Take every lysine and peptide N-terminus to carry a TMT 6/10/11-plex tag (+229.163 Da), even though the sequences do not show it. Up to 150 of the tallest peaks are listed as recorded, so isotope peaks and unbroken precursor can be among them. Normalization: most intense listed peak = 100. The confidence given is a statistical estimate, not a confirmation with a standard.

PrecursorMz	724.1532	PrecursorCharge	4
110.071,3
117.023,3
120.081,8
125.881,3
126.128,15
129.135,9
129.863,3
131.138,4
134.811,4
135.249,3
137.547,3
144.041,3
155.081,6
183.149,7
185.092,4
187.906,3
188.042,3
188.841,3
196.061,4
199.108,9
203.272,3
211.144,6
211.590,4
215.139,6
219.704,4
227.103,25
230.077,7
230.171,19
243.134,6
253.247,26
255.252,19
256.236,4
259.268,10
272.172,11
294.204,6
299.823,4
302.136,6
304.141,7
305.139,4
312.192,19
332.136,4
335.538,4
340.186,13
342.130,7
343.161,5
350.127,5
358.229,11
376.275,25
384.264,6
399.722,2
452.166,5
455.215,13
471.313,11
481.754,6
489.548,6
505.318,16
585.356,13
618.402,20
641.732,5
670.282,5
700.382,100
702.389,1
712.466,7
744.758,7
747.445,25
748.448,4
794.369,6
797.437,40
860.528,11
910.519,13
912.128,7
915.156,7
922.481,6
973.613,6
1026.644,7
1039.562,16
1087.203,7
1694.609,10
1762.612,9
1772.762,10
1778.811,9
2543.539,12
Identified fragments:
126.128	reporter ion
129.135	reporter ion
131.138	reporter ion
183.149	int(PL-CO)
199.108	int(PE-CO)
211.144	int(PL)
215.139	int(LE-CO)
227.103	int(PE)
230.077	int(ND)
230.171	whole tag
243.134	int(LE)
340.186	int(PLE)
342.130	int(DPE)
343.161	int(LND)
358.229	b1+
376.275	y1+
455.215	int(DPLE)
471.313	b2+
505.318	y2+
585.356	b3+
618.402	y3+
700.382	b4+
747.445	y4+
748.448	y4+ iso1
797.437	b5+
860.528	y5+
910.519	b6+
973.613	y6+
1039.562	b7+
Candidate: QLNDPLEVVDPEIDNIIELEK (0.99)
Formula: C123[13C]8H215N27[15N]2O43; Mass error: +3.4 ppm; Share of listed intensity explained: 58%; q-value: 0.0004; Species: Pisum sativum

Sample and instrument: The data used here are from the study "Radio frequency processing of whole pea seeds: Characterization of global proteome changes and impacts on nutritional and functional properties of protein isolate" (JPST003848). Taxon: Lathyrus oleraceus subsp. oleraceus. Recorded for this sample: material: seed protein isolate. Peptides were generated by digestion with trypsin. MS instrument: Q Exactive.